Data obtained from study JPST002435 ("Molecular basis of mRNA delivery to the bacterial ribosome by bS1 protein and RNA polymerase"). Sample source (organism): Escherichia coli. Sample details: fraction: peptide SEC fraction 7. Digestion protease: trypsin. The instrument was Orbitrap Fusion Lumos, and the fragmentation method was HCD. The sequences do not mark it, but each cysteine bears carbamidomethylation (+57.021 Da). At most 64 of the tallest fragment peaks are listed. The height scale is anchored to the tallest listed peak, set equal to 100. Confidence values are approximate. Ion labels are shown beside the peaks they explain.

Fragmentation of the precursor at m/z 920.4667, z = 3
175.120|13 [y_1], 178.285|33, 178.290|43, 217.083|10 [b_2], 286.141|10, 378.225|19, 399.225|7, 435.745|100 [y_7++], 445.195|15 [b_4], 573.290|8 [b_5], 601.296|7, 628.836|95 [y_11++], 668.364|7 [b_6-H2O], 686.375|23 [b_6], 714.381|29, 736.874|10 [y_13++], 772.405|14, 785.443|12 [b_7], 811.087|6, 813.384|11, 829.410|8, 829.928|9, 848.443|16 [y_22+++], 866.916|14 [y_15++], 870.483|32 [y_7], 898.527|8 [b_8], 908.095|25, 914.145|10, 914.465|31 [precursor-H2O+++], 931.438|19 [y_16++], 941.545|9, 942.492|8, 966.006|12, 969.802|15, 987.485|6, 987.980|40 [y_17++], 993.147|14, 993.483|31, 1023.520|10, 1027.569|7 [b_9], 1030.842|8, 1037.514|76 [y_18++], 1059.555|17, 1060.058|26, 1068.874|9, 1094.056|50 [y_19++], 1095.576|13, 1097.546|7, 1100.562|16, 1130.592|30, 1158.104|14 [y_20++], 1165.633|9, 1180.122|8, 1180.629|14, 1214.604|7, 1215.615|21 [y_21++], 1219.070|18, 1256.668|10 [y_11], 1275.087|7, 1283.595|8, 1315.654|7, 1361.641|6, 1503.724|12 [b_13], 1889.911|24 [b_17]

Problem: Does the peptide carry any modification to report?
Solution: Yes. Modification(s): deamidation on N13.

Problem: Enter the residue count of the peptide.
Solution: A total of 24 residues.

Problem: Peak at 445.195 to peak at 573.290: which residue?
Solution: The two peaks differ by 128.095; this matches lysine (K), residue mass 128.095.

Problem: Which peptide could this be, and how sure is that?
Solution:
1) TDLDKLVIEMETN[Deamidated]GTIDPEEAIRR [99%]